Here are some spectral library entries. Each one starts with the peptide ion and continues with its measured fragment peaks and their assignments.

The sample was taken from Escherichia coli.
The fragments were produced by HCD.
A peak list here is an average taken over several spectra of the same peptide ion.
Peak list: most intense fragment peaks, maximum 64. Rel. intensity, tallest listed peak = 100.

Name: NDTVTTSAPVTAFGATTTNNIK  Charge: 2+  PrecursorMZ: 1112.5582
101.0710	8	?
110.0714	19	?
120.0809	8	F immonium
129.1024	10	y1-H2O+
136.0759	10	?
147.1129	8	y1+
156.0771	25	?
169.1335	14	internal PV-CO
171.0765	6	?
173.1285	12	?
175.1192	7	?
183.1131	7	?
185.0921	14	internal TT-H2O
197.1286	11	internal PV
202.0825	8	a2+
203.1030	7	internal TT
212.0665	17	b2-H2O+
213.0509	7	b2-NH3+
216.0981	8	internal TN
217.0823	9	internal DT
229.0934	7	internal NN
230.0770	57	b2+
269.1616	7	?
272.1242	8	?
280.1656	11	internal PVT-H2O
284.1606	12	?
287.0989	7	?
296.0880	8	?
298.1405	7	?
298.1765	15	internal PVT
303.1304	7	a3+
313.1142	100	b3-H2O+
314.0986	9	b3-NH3+
330.1409	7	internal TNN
331.1247	47	b3+
343.1619	6	?
351.2032	9	?
366.1776	6	?
374.2398	14	y3+
412.1824	34	b4-H2O+
414.1620	7	?
430.1942	10	b4+
436.1463	7	?
453.1742	8	?
471.1847	10	?
471.2571	7	y4-NH3+
488.2844	18	y4+
513.2328	9	b5-H2O+
516.2819	9	internal PVTAF
531.2449	9	b5+
552.2423	7	?
589.3300	17	y5+
596.2698	6	?
614.2853	6	?
690.3791	17	y6+
745.3897	6	?
791.4261	18	y7+
862.4664	7	y8+
919.4842	23	y9+
1066.5522	16	y10+
1137.5925	9	y11+
1238.6370	13	y12+
1417.7444	6	y14-NH3+
1434.7563	28	y14+
Estimated confidence: near certain, 99%